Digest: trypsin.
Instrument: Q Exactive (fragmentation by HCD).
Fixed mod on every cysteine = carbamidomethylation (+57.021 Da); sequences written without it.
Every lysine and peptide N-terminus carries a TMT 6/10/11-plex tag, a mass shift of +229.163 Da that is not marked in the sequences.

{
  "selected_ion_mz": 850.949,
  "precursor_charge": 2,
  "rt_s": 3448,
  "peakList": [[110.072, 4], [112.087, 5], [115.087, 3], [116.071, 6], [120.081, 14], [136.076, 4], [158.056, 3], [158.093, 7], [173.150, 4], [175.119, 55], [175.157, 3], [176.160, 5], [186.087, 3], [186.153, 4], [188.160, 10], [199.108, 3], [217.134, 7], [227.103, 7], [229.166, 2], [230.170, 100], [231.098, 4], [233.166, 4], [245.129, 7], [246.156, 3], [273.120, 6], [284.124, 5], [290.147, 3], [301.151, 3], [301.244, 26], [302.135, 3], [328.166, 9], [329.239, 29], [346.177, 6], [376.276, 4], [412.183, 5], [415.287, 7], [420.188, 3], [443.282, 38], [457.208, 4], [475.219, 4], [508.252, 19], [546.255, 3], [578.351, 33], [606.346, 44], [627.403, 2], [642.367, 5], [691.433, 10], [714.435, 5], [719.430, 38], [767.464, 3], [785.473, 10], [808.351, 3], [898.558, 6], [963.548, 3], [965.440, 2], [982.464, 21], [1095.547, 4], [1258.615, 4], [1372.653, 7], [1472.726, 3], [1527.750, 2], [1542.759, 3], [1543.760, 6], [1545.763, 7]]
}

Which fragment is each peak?
y1 +R (175.119), y2 +D (290.147), y4 +AF (508.252), y8 (982.464), y9 +L (1095.547), y10 +Y (1258.615), y11 +N (1372.653), b1 +V (329.239), b2 +N (443.282), b3 +Y (606.346), b4 +L (719.430), b6 +PF (963.548), y1-17 (158.093), y2-17 (273.120), y3-17 (420.188), y8-17 (965.440), a1 (301.244), a2 (415.287), a3 (578.351), a4 (691.433), internal-PF-28 (217.134), internal-TE (231.098), internal-PF (245.129), internal-TEA-18 (284.124), internal-TEA (302.135), internal-PFT-18 (328.166), internal-PFT (346.177), internal-PFTE (475.219), internal-PFTEA (546.255), immonium R-17 (112.087), immonium F (120.081), immonium Y (136.076), tag ion (230.170)

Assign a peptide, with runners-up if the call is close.
VNYLPFTEAFDR (confidence 0.99)

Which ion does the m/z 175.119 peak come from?
The peak at m/z 175.119 is assigned to y1, which represents the last residue (R), charge 1+.

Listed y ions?
y1, y2, y4, y8, y9, y10 and y11.